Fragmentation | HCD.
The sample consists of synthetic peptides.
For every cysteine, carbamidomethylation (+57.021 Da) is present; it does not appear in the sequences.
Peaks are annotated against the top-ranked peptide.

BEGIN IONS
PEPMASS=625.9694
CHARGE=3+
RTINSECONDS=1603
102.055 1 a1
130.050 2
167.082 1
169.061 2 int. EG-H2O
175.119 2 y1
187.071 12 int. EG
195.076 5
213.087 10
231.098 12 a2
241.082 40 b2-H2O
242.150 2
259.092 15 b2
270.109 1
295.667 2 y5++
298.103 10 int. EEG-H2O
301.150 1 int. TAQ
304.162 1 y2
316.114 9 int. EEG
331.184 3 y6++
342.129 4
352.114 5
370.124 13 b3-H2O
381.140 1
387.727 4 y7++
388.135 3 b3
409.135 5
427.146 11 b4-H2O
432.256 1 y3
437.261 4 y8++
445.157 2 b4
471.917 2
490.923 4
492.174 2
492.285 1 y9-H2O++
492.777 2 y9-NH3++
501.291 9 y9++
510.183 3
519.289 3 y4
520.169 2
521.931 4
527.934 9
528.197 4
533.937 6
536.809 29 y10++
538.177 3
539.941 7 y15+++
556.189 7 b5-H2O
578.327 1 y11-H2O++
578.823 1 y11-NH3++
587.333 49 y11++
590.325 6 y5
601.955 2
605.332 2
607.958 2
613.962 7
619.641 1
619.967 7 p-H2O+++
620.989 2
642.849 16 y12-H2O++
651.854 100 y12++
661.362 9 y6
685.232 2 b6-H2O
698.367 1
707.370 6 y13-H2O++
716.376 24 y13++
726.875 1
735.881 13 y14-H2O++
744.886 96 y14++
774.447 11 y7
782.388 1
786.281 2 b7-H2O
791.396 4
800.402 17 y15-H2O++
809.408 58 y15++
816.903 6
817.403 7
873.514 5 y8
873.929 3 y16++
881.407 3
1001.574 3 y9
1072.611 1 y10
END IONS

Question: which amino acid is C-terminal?
R, arginine.

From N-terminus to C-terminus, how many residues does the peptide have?
Residue count: 17.

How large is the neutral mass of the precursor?
The value is 1874.886 Da, the product of (m/z − 1.00728) and 3.

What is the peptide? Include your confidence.
1. EEEGEETAQVLAASKER - very strong, 99%